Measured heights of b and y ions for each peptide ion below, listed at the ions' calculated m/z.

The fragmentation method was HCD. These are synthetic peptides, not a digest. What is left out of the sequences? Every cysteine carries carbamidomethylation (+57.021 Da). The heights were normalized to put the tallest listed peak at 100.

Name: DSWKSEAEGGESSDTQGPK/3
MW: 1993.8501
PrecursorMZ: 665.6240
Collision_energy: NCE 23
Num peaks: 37
203.066 9 b2
244.166 4 y2
301.187 17 y3
366.680 4 y7^2
389.146 5 b3
410.196 23 y8^2
429.246 6 y4
467.201 9 b8^2
474.717 8 y9^2
495.712 11 b9^2
503.228 11 y10^2
517.241 5 b4
524.223 22 b10^2
530.293 13 y5
531.739 21 y11^2
588.744 40 b11^2
596.260 7 y12^2
604.273 2 b5
631.778 4 y13^2
632.260 21 b12^2
645.320 30 y6
675.776 3 b13^2
732.352 63 y7
783.813 3 b15^2
803.863 7 y16^2
804.352 23 b7
819.384 100 y8
847.842 1 b16^2
876.353 4 b17^2
896.903 11 y17^2
933.395 32 b8
948.427 14 y9
990.416 14 b9
1005.448 7 y10
1047.438 18 b10
1062.470 13 y11
1176.480 12 b11

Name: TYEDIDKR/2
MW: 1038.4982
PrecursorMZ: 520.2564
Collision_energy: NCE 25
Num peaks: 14
175.119 5 y1
265.118 35 b2
303.214 53 y2
388.201 16 y6^2
394.161 7 b3
418.241 7 y3
469.733 27 y7^2
509.188 9 b4
531.325 13 y4
622.272 3 b5
646.352 32 y5
737.299 18 b6
775.394 100 y6
938.458 5 y7

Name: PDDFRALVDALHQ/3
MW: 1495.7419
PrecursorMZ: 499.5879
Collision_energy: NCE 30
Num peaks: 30
147.076 46 y1
213.087 14 b2
284.135 64 y2
316.145 6 b5^2
328.114 18 b3
351.664 9 b6^2
397.219 5 y3
398.222 1 y7^2
408.206 18 b7^2
457.740 8 b8^2
468.257 14 y4
511.791 2 y9^2
515.254 35 b9^2
550.772 25 b10^2
583.283 22 y5
585.325 49 y10^2
607.314 3 b11^2
631.283 1 b5
642.838 37 y11^2
675.844 6 b12^2
682.352 10 y6
700.352 100 y12^2
702.321 3 b6
795.436 2 y7
815.405 11 b7
866.473 3 y8
914.473 2 b8
1029.500 8 b9
1100.537 22 b10
1213.621 18 b11

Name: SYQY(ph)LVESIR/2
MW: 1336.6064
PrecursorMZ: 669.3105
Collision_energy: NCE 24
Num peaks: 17
175.119 11 y1
251.103 18 b2
288.203 6 y2
375.235 30 y3
379.161 12 b3
504.278 39 y4
544.263 100 y8^2
603.346 29 y5
622.191 22 b4
625.794 14 y9^2
716.430 24 y6
735.275 13 b5
834.343 11 b6
959.460 46 y7
963.386 9 b7
1050.418 1 b8
1087.518 16 y8

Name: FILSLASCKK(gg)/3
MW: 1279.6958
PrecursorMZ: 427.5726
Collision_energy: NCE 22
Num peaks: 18
261.156 43 y1
275.144 2 y3^2
318.660 10 y4^2
354.179 7 y5^2
374.244 5 b3
389.251 6 y2
410.721 19 y6^2
454.237 24 y7^2
461.276 7 b4
510.779 100 y8^2
549.281 15 y3
567.321 10 y9^2
574.360 5 b5
636.313 47 y4
645.397 2 b6
707.350 36 y5
820.435 14 y6
907.467 13 y7